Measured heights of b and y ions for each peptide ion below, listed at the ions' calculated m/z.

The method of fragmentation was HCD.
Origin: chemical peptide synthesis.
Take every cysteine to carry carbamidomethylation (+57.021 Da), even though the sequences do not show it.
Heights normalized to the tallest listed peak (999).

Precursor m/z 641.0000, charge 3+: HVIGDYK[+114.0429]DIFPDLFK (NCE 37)
	{147.1128, 220} <y_1>
	{204.1363, 20} <y_3^2>
	{237.1346, 909} <b_2>
	{294.1812, 330} <y_2>
	{310.1761, 20} <y_5^2>
	{350.2187, 210} <b_3>
	{407.2653, 240} <y_3>
	{521.7513, 40} <b_8^2>
	{522.2671, 460} <b_5>
	{619.3450, 999} <y_5>
	{685.3304, 310} <b_6>
	{766.4134, 519} <y_6>
	{879.4974, 170} <y_7>
	{927.4683, 50} <b_7>
	{994.5244, 310} <y_8>
	{1042.4952, 100} <b_8>
	{1155.5793, 20} <b_9>
	{1236.6624, 10} <y_9>

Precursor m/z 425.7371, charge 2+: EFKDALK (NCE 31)
	{147.1128, 999} <y_1>
	{260.1969, 190} <y_2>
	{277.1183, 20} <b_2>
	{287.6816, 90} <y_5^2>
	{331.2340, 360} <y_3>
	{361.2158, 230} <y_6^2>
	{405.2133, 20} <b_3>
	{446.2609, 509} <y_4>
	{520.2402, 50} <b_4>
	{574.3559, 470} <y_5>
	{591.2773, 70} <b_5>
	{704.3614, 80} <b_6>
	{721.4243, 100} <y_6>

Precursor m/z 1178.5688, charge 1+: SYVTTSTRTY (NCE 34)
	{251.1026, 999} <b_2>
	{283.1288, 160} <y_2>
	{350.1711, 639} <b_3>
	{439.2299, 170} <y_3>
	{451.2187, 280} <b_4>
	{540.2776, 150} <y_4>
	{552.2664, 70} <b_5>
	{627.3097, 170} <y_5>
	{639.2985, 50} <b_6>
	{728.3574, 140} <y_6>
	{829.4050, 80} <y_7>
	{896.4472, 430} <b_8>
	{928.4734, 70} <y_8>
	{997.4949, 190} <b_9>

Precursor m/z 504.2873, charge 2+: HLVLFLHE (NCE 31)
	{251.1503, 789} <b_2>
	{285.1194, 999} <y_2>
	{350.2187, 230} <b_3>
	{398.2034, 140} <y_3>
	{430.7607, 120} <b_7^2>
	{463.3027, 140} <b_4>
	{610.3712, 599} <b_5>
	{658.3559, 240} <y_5>
	{723.4552, 450} <b_6>
	{757.4243, 370} <y_6>

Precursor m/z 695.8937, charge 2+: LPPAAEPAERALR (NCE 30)
	{175.1190, 222} <y_1>
	{211.1441, 166} <b_2>
	{406.7405, 111} <y_7^2>
	{579.3137, 111} <b_6>
	{590.8253, 278} <y_11^2>
	{639.3517, 999} <y_12^2>
	{812.4737, 111} <y_7>
	{1180.6433, 333} <y_11>
	{1216.6685, 111} <b_12>

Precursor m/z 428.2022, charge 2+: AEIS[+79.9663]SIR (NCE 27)
	{175.1190, 470} <y_1>
	{201.0870, 999} <b_2>
	{271.6203, 30} <y_4^2>
	{288.2030, 220} <y_2>
	{314.1711, 30} <b_3>
	{328.1624, 130} <y_5^2>
	{392.6837, 20} <y_6^2>
	{542.2334, 360} <y_4>
	{655.3174, 629} <y_5>
	{784.3600, 40} <y_6>

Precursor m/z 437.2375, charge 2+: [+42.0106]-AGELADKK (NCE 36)
	{147.1128, 250} <y_1>
	{171.0764, 300} <b_2>
	{231.1396, 10} <y_4^2>
	{275.2078, 999} <y_2>
	{287.6816, 90} <y_5^2>
	{300.1190, 380} <b_3>
	{352.2029, 20} <y_6^2>
	{380.7136, 130} <y_7^2>
	{390.2347, 230} <y_3>
	{413.2031, 60} <b_4>
	{461.2718, 440} <y_4>
	{574.3559, 470} <y_5>
	{703.3985, 60} <y_6>
	{760.4199, 350} <y_7>

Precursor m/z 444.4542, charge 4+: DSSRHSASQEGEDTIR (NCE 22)
	{175.1190, 110} <y_1>
	{195.1290, 30} <y_3^2>
	{252.6425, 90} <y_4^2>
	{288.2030, 190} <y_2>
	{317.1638, 20} <y_5^2>
	{319.4775, 20} <b_9^3>
	{345.6745, 30} <y_6^2>
	{362.4917, 130} <b_10^3>
	{371.1674, 50} <b_7^2>
	{381.4989, 70} <b_11^3>
	{389.2507, 310} <y_3>
	{414.6834, 140} <b_8^2>
	{424.5131, 20} <b_12^3>
	{478.7127, 869} <b_9^2>
	{496.5380, 40} <b_14^3>
	{504.2776, 999} <y_4>
	{534.2327, 30} <b_15^3>
	{543.2339, 639} <b_10^2>
	{571.7447, 719} <b_11^2>
	{583.2583, 20} <b_5>
	{633.3203, 260} <y_5>
	{636.2660, 190} <b_12^2>
	{670.2903, 10} <b_6>
	{690.3417, 210} <y_6>
	{693.7795, 80} <b_13^2>
	{741.3275, 30} <b_7>
	{819.3843, 20} <y_7>
	{828.3595, 20} <b_8>

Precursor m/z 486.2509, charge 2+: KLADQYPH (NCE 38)
	{156.0768, 480} <y_1>
	{242.1863, 40} <b_2>
	{253.1295, 999} <y_2>
	{313.2234, 30} <b_3>
	{416.1928, 50} <y_3>
	{544.2514, 20} <y_4>
	{556.3090, 30} <b_5>
	{659.2784, 40} <y_5>
	{719.3723, 40} <b_6>
	{730.3155, 120} <y_6>
	{843.3995, 40} <y_7>

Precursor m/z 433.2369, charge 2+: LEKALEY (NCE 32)
	{182.0812, 999} <y_1>
	{243.1339, 240} <b_2>
	{311.1237, 30} <y_2>
	{371.2289, 60} <b_3>
	{442.2660, 440} <b_4>
	{555.3501, 110} <b_5>
	{623.3399, 280} <y_5>
	{684.3926, 90} <b_6>
	{752.3825, 210} <y_6>

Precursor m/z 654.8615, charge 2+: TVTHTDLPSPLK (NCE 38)
	{147.1128, 639} <y_1>
	{201.1234, 420} <b_2>
	{260.1969, 240} <y_2>
	{302.1711, 60} <b_3>
	{357.2496, 999} <y_3>
	{439.2299, 210} <b_4>
	{444.2816, 230} <y_4>
	{504.2797, 160} <y_9^2>
	{540.2776, 260} <b_5>
	{541.3344, 599} <y_5>
	{554.8035, 60} <y_10^2>
	{654.4185, 460} <y_6>
	{655.3046, 450} <b_6>
	{768.3887, 619} <b_7>
	{769.4454, 200} <y_7>
	{870.4931, 519} <y_8>
	{952.4734, 170} <b_9>
	{1007.5520, 180} <y_9>
	{1108.5997, 190} <y_10>

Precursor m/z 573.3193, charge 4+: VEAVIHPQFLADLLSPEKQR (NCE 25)
	{229.1183, 150} <b_2>
	{300.1554, 30} <b_3>
	{329.1876, 20} <y_5^2>
	{372.7036, 10} <y_6^2>
	{485.7876, 20} <y_8^2>
	{547.9702, 40} <y_14^3>
	{578.8196, 10} <y_10^2>
	{593.6564, 40} <y_15^3>
	{631.3511, 60} <y_16^3>
	{635.3617, 70} <y_11^2>
	{657.3679, 40} <y_5>
	{660.8510, 20} <b_12^2>
	{664.3740, 80} <y_17^3>
	{688.0530, 999} <y_18^3>
	{731.0672, 370} <y_19^3>
	{744.3999, 40} <y_6>
	{821.4516, 110} <y_14^2>
	{857.4839, 10} <y_7>
	{889.9810, 30} <y_15^2>